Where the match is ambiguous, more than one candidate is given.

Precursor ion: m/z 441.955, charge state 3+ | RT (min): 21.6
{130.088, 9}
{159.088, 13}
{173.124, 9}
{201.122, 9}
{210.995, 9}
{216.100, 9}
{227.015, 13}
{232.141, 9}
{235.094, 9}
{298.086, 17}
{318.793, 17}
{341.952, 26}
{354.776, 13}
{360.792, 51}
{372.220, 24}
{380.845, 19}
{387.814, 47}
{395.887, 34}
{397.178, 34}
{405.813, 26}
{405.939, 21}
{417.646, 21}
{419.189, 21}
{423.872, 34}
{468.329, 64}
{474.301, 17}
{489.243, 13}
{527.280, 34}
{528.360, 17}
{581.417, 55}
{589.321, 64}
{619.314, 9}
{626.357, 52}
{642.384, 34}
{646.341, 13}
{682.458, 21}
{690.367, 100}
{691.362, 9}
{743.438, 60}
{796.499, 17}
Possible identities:
  RVVLITNVKPGK [fairly high]
Modifications: none
Calculated mass: 1322.8398 Da
Explained intensity: 28%
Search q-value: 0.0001
Taxon: Actinidia chinensis
Order taken from the database: R1-L4, V8-K12
Interpreted peaks:
- 528.360: y5
- 642.384: y6
- 743.438: y7
- 372.220: y7²⁺
- 468.329: b4
- 581.417: b5
- 682.458: b6
- 796.499: b7
- 130.088: y1-NH3

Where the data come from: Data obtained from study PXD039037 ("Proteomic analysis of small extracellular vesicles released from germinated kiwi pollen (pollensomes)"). This one is from Actinidia chinensis. Sample details: material: extracellular vesicles from pollen; treatment: germinated pollen; medium: germination medium (10% sucrose, boric acid, calcium nitrate). Digestion of the proteins employed trypsin. The experiment used TripleTOF 6600 as its mass spectrometer.